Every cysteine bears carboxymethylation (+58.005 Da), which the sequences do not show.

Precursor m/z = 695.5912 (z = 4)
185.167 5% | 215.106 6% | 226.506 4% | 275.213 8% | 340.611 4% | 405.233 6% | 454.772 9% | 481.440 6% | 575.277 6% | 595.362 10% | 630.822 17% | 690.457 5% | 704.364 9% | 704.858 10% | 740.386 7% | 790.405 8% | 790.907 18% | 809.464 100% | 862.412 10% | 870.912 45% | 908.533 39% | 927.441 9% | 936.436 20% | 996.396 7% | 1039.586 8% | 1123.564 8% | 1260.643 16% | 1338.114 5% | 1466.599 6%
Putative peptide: LVRPEVDVMCTAFHDNEETFLKK 0.90
Precursor mass error: +0.0 ppm; Matched intensity: 81%; Backbone bonds with an ion: 9 of 22; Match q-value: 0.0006; Protein: Albumin (ALB, P02768); Protein positions: 139-161; Taxon: Homo sapiens; Neutral mass: 2778.336 Da
Identified fragments:
185.167 5% a2 | 215.106 6% int VD | 226.506 4% ? | 275.213 8% y2 | 340.611 4% ? | 405.233 6% b7^2 | 454.772 9% b8^2 | 481.440 6% ? | 575.277 6% ? | 595.362 10% b5 | 630.822 17% y10^2 | 690.457 5% ? | 704.364 9% y11^2 | 704.858 10% ? | 740.386 7% ? | 790.405 8% y13^2 | 790.907 18% ? | 809.464 100% b7 | 862.412 10% y14-NH3^2 | 870.912 45% y14^2 | 908.533 39% b8 | 927.441 9% y15-H2O^2 | 936.436 20% y15^2 | 996.396 7% ? | 1039.586 8% b9 | 1123.564 8% y9 | 1260.643 16% y10 | 1338.114 5% ? | 1466.599 6% ?

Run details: The analysed material came from Rattus norvegicus. The digesting enzyme was trypsin. MS instrument: Orbitrap Fusion.